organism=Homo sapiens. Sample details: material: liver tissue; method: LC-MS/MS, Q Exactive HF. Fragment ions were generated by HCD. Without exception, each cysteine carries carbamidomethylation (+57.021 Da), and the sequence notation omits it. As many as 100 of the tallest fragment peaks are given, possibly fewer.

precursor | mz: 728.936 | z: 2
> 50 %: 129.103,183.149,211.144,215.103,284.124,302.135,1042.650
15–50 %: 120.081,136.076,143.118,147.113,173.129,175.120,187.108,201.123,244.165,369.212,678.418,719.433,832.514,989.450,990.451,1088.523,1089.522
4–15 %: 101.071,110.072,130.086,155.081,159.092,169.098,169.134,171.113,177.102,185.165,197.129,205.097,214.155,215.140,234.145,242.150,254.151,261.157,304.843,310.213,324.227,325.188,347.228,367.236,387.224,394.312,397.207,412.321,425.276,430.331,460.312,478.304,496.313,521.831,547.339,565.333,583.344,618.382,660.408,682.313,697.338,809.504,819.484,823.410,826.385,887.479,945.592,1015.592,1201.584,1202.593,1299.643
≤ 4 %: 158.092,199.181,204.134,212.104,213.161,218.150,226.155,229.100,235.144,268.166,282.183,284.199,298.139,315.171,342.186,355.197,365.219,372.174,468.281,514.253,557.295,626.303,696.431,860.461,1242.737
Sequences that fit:
1. VDSLPLITASILSK (confident, 99%)
Elemental formula: C66H117N15O21
Calculated mass: 1455.8548 Da
Bonds covered: 12 of 13
Protein match: Thymidine phosphorylase (TYMP, P19971)
Position in protein: 208-221
Species: Homo sapiens
Precursor neutral mass: 1455.857 Da
Peak annotations:
- y10+, 1042.650
- b3-H2O+, 284.124
- b3+, 302.135
- y1-H2O+, 129.103
- b2+, 215.103
- y8+, 832.514
- y7+, 719.433
- y1+, 147.113
- a2+, 187.108
- internal LPL, 324.227
- y9+, 945.592
- y10++, 521.831
- y3+, 347.228
- y5+, 547.339
- y2+, 234.145
- y6+, 618.382
- b4-H2O+, 397.207
- y1-NH3+, 130.086
- internal PLITAS, 583.344
- internal PLITA, 496.313
- y4+, 460.312
- internal PLIT, 425.276